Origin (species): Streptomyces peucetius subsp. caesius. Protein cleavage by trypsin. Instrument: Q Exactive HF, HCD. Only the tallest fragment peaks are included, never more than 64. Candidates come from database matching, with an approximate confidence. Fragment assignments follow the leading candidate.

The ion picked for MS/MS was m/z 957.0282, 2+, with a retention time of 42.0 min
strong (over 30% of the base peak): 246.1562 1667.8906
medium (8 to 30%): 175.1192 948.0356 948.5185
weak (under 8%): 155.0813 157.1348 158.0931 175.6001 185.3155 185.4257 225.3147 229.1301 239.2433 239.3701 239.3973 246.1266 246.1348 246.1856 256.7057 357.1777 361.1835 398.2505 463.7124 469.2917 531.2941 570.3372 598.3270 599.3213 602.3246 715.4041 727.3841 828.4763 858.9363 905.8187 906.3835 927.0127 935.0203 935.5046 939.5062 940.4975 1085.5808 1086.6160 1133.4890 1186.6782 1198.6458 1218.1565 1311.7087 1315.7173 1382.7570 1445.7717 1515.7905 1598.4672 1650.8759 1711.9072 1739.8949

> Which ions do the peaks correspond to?
175.12 y1 +R, 246.16 y2 +A, 361.18 y3 +D, 531.29 y5 +GI, 602.32 y6 +A, 715.40 y7 +I, 1186.68 y11, 1315.72 y12 +E, 1515.79 y14 +AE, 398.25 b4, 469.29 b5 +A, 598.33 b6 +E, 727.38 b7 +E, 1198.65 b11, 1311.71 b12 +I, 1382.76 b13 +A, 1667.89 b16 +GID, 158.09 y1-NH3, 229.13 y2-NH3, 1711.91 y16-NH3, 1650.88 b16-NH3, 157.13 a2, 570.34 a6, 948.04 precursor-H2O^2, 948.52 precursor-NH3^2, 357.18 internal-AGID

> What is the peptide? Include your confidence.
1. ALGRAEETEKLIAGIDAR [99%]

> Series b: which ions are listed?
b4, b5, b6, b7, b11, b12, b13 and b16.

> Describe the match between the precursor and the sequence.
Calculation gives m/z 957.0262, hence an error of +2.1 ppm.

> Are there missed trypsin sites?
Number missed: 2, directly after R4 and K10.